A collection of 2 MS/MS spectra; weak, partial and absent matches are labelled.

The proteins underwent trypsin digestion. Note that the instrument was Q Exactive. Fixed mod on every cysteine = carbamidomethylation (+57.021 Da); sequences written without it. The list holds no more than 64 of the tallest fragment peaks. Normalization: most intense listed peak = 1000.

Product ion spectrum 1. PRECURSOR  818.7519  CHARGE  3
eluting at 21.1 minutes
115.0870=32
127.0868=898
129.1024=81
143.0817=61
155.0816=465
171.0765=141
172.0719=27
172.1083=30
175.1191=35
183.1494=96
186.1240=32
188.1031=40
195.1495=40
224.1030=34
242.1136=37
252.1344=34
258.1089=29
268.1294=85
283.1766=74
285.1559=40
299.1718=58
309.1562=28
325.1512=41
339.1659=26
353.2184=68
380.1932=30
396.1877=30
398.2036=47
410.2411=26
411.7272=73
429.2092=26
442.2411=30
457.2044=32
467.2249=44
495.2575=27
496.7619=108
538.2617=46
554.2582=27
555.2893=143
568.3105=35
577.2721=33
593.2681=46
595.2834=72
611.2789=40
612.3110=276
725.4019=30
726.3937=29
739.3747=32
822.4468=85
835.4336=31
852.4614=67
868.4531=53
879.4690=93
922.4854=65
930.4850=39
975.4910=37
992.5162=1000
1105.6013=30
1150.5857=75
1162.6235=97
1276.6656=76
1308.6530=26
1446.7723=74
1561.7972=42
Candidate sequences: {"GPPGSAGSPGKDGINGIP[+15.9949]GPIGP[+15.9949]P[+15.9949]GPR": "65%"}
Measured neutral mass: 2453.234 Da
Interpreted peaks:
115.0870=32 ?
127.0868=898 a2
129.1024=81 ?
143.0817=61 int(P[+15.9949]G-28)
155.0816=465 b2
171.0765=141 int(P[+15.9949]G)
172.0719=27 int(NG)
172.1083=30 ?
175.1191=35 y1
183.1494=96 ?
186.1240=32 int(GK)
188.1031=40 ?
195.1495=40 ?
224.1030=34 int(PGS-18)
242.1136=37 int(PGS)
252.1344=34 b3
258.1089=29 ?
268.1294=85 int(P[+15.9949]GP)
283.1766=74 int(PGK)
285.1559=40 int(GIN)
299.1718=58 ?
309.1562=28 b4
325.1512=41 ?
339.1659=26 int(PPGS)
353.2184=68 ?
380.1932=30 ?
396.1877=30 b5
398.2036=47 int(PGKD)
410.2411=26 ?
411.7272=73 y8^2+
429.2092=26 ?
442.2411=30 y4
457.2044=32 int(PGSAGS)
467.2249=44 b6
495.2575=27 ?
496.7619=108 y10^2+
538.2617=46 y5-17
554.2582=27 ?
555.2893=143 y5
568.3105=35 int(PGKDGI)
577.2721=33 ?
593.2681=46 b8-18
595.2834=72 y6-17
611.2789=40 b8
612.3110=276 y6
725.4019=30 ?
726.3937=29 ?
739.3747=32 ?
822.4468=85 y8
835.4336=31 ?
852.4614=67 ?
868.4531=53 ?
879.4690=93 y9
922.4854=65 y19^2+
930.4850=39 ?
975.4910=37 y10-17
992.5162=1000 y10
1105.6013=30 y11
1150.5857=75 y25^2+
1162.6235=97 y12
1276.6656=76 y13
1308.6530=26 ?
1446.7723=74 y15
1561.7972=42 y16

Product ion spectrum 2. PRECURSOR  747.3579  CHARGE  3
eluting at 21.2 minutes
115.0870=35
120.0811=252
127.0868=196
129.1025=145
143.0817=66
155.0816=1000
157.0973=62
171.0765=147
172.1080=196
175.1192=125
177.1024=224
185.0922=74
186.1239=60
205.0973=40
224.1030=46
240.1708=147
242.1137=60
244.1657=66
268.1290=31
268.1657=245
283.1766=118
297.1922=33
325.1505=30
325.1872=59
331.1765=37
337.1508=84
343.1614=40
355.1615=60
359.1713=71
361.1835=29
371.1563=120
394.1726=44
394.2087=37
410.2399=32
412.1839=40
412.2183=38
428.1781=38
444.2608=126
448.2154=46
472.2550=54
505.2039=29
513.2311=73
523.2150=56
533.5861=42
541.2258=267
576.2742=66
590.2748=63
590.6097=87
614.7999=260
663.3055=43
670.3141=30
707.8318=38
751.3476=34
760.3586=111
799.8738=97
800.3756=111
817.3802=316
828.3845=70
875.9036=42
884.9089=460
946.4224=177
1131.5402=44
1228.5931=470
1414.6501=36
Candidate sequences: {"GFPGIPGPSGEPGKQ[+0.9840]GPSGSSGER": "65%"}
Measured neutral mass: 2239.052 Da
Interpreted peaks:
115.0870=35 ?
120.0811=252 Imm-F
127.0868=196 ?
129.1025=145 ?
143.0817=66 ?
155.0816=1000 ?
157.0973=62 ?
171.0765=147 ?
172.1080=196 ?
175.1192=125 y1
177.1024=224 a2
185.0922=74 ?
186.1239=60 ?
205.0973=40 b2
224.1030=46 ?
240.1708=147 ?
242.1137=60 ?
244.1657=66 ?
268.1290=31 y5^2+
268.1657=245 ?
283.1766=118 ?
297.1922=33 ?
325.1505=30 ?
325.1872=59 ?
331.1765=37 a4
337.1508=84 ?
343.1614=40 ?
355.1615=60 ?
359.1713=71 b4
361.1835=29 y3
371.1563=120 ?
394.1726=44 ?
394.2087=37 ?
410.2399=32 ?
412.1839=40 ?
412.2183=38 ?
428.1781=38 ?
444.2608=126 a5
448.2154=46 y4
472.2550=54 b5
505.2039=29 ?
513.2311=73 ?
523.2150=56 ?
533.5861=42 ?
541.2258=267 ?
576.2742=66 ?
590.2748=63 ?
590.6097=87 ?
614.7999=260 ?
663.3055=43 ?
670.3141=30 ?
707.8318=38 ?
751.3476=34 ?
760.3586=111 ?
799.8738=97 ?
800.3756=111 ?
817.3802=316 ?
828.3845=70 ?
875.9036=42 y19-18^2+
884.9089=460 y19^2+
946.4224=177 ?
1131.5402=44 ?
1228.5931=470 ?
1414.6501=36 ?